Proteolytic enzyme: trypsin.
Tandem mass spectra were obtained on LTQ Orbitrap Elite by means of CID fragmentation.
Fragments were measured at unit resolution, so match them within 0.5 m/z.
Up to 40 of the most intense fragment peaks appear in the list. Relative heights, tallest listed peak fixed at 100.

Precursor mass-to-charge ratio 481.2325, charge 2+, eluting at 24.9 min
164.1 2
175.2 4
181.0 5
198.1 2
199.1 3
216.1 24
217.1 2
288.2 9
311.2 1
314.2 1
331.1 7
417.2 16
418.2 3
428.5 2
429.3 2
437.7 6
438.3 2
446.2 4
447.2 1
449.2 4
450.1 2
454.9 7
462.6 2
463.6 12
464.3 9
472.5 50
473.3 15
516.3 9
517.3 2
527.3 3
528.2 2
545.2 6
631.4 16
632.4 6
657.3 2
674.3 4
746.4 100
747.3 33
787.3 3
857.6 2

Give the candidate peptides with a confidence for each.
SQDDVEIR, probability 99%

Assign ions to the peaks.
175.2 -> y1, 199.1 -> b2-NH3, 216.1 -> b2, 288.2 -> y2, 331.1 -> b3, 417.2 -> y3, 437.7 -> y7++, 446.2 -> b4, 447.2 -> b4 M+1, 472.5 -> parent-H2O++, 516.3 -> y4, 517.3 -> y4 M+1, 527.3 -> b5-H2O, 545.2 -> b5, 631.4 -> y5, 632.4 -> y5 M+1, 657.3 -> b6-NH3, 674.3 -> b6, 746.4 -> y6, 747.3 -> y6 M+1, 787.3 -> b7